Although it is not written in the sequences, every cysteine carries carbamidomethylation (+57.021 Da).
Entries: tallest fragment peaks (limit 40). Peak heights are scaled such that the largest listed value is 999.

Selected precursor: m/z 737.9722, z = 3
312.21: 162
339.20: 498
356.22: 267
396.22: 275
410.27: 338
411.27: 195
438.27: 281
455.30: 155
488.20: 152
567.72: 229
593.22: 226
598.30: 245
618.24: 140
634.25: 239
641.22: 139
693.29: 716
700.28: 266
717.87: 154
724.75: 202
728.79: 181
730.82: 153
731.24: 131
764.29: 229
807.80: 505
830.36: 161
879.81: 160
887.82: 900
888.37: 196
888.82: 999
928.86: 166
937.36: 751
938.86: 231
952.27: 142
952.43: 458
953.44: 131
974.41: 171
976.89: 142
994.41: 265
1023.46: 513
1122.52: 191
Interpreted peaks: 693.29 y6, 830.36 y7, 974.41 y9, 567.72 y10^2, 618.24 y11^2, 764.29 y13^2, 807.80 y14^2, 887.82 y15^2, 937.36 y16^2, 339.20 b4, 438.27 b5, 598.30 b6, 928.86 y16-17^2, 410.27 a5
Interpretation: AT[Dehydrated]ALVCSEYTCSGHGVCDSR, long shot, 35%
Measured neutral mass: 2210.895 Da

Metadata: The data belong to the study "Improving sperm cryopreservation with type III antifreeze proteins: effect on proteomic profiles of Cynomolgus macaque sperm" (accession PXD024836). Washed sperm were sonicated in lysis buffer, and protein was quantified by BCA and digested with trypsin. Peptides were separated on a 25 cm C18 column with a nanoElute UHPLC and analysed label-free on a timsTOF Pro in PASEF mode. Conditions of this sample: organism: Macaca fascicularis; material: sperm. Digestion enzyme: trypsin. Note that the instrument was timsTOF Pro.